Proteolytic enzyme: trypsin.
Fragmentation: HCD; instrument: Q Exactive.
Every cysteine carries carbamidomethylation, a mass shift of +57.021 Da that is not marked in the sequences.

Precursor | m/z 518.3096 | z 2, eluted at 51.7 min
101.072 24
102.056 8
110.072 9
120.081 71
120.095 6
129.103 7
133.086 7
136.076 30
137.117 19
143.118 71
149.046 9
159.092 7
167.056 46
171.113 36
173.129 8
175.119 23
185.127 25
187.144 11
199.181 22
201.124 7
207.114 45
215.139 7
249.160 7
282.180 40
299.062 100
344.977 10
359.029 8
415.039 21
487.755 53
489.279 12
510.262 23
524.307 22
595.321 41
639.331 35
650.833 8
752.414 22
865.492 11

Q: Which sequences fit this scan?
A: AVLLDLEPR(+10.01) - 99%

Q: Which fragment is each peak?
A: 102.056 (Imm-E), 143.118 (a2), 171.113 (b2), 185.127 (y1), 282.180 (y2), 524.307 (y4), 639.331 (y5), 752.414 (y6), 865.492 (y7)

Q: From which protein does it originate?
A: Tubulin gamma-2 chain (TUBG2, Q9NRH3, Homo sapiens), residues 64 to 72; the same sequence is also encoded elsewhere (other genes: 1).

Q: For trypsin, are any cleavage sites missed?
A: No site was missed.

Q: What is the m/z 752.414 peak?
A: m/z 752.414 is identified as y6, representing the last 6 residues (LDLEPR), charge 1+.

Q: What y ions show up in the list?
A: y1, y2, y4, y5, y6 and y7.